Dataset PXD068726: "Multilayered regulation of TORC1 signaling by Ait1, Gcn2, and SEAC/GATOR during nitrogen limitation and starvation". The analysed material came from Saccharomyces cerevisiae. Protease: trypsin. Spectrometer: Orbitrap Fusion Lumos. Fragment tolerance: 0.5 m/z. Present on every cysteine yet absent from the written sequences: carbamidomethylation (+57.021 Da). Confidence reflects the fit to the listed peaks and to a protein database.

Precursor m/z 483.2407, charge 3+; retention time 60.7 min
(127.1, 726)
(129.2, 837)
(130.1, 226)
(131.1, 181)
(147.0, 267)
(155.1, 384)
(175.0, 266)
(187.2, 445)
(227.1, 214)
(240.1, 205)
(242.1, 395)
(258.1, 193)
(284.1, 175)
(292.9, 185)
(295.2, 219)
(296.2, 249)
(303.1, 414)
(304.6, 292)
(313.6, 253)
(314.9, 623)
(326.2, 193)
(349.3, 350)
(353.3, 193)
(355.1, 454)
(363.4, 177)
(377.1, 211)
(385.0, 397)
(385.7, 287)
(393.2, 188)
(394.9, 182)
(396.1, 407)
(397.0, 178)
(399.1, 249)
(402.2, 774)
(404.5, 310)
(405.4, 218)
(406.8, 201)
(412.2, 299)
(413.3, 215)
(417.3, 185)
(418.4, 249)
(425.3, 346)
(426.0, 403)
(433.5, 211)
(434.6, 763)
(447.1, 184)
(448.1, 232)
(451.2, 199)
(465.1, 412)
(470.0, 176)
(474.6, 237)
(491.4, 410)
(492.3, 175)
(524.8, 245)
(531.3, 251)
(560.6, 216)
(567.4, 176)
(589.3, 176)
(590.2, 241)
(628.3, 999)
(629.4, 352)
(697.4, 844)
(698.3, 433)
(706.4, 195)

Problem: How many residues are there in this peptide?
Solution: Residues: 12.

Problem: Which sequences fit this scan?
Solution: GPEQLKS[Phospho]PEVQR
How sure: 99%

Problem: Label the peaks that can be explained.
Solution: 175.0 y1, 303.1 y2, 402.2 y3, 531.3 y4, 628.3 y5, 155.1 b2, 284.1 b3, 412.2 b4, 127.1 a2, 629.4 y5 iso1

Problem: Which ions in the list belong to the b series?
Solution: b2, b3 and b4.